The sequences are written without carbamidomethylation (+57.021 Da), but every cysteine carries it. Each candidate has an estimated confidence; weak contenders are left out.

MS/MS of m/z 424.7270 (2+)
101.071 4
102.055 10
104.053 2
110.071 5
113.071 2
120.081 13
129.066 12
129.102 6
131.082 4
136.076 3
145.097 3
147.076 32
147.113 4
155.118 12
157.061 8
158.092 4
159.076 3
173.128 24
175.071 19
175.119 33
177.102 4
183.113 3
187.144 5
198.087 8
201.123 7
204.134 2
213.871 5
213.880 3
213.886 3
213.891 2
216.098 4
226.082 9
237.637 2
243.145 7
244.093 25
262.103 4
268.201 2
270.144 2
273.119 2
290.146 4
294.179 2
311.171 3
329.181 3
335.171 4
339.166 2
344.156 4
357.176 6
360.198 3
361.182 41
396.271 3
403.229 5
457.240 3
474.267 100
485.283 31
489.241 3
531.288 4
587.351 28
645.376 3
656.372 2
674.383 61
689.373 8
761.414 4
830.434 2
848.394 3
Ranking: {"SSSILADR": "99%"}
Elemental formula: C34H61N11O14; Calculated mass: 847.4399 Da; Matched intensity: 67%; Bond coverage: 7 of 7; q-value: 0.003; Measured neutral mass: 847.439 Da
Labelled peaks:
474.267 → y4
674.383 → y6
361.182 → y3
175.119 → y1
147.076 → a2
587.351 → y5
244.093 → b3-18
173.128 → int(SI-28)
175.071 → b2
157.061 → b2-18
201.123 → int(SI)
357.176 → b4-18
761.414 → y7
290.146 → y2
262.103 → b3
344.156 → y3-17
158.092 → y1-17
329.181 → y6-17^2+
183.113 → int(SI-18)
457.240 → y4-17
237.637 → y4^2+
656.372 → y6-18
273.119 → y2-17
294.179 → y5^2+

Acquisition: The sample was sourced from Homo sapiens. Conditions of this sample: strain: U2OS; material: cell lysate pull-down (bound fraction); extract: nanotrap immunoprecipitation. Digestion was done with trypsin. Acquisition instrument: Q Exactive HF. Peaks come from MaxQuant's processed lists, in which most multiply charged fragments are given as 1+.